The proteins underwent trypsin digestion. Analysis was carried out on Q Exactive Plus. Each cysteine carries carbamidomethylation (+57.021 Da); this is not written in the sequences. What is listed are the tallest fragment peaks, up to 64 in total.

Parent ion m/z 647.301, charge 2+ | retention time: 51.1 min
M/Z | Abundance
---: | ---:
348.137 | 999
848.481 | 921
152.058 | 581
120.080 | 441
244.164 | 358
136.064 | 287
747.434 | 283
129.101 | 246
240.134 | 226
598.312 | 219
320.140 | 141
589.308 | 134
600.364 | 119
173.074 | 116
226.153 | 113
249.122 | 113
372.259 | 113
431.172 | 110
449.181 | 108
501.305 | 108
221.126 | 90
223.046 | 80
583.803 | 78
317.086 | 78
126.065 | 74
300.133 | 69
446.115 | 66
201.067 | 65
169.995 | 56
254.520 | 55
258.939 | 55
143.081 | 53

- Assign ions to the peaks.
  - y2 +PK, 244.164
- y3 +K, 372.259
- y4 +E, 501.305
- y5 +V, 600.364
- y6 +F, 747.434
- y7 +T, 848.481
- b3 +S(+79.97)MF, 446.115
- y1-H2O, 129.101
- y2-H2O, 226.153
- b2-H3PO4, 201.067
- b3-H3PO4, 348.137
- b4-H3PO4, 449.181
- prec-H3PO4(2+), 598.312
- internal FT-CO, 221.126
- internal FT, 249.122
- Imm-F, 120.080

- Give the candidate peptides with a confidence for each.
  {"S(+79.97)MFTFVEKPK": "99%"}

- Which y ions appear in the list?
  y2, y3, y4, y5, y6 and y7.

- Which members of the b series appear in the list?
  b3.

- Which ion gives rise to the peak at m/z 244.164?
  The ion observed at m/z 244.164 is y2. It represents the last 2 residues (PK), charge 1+.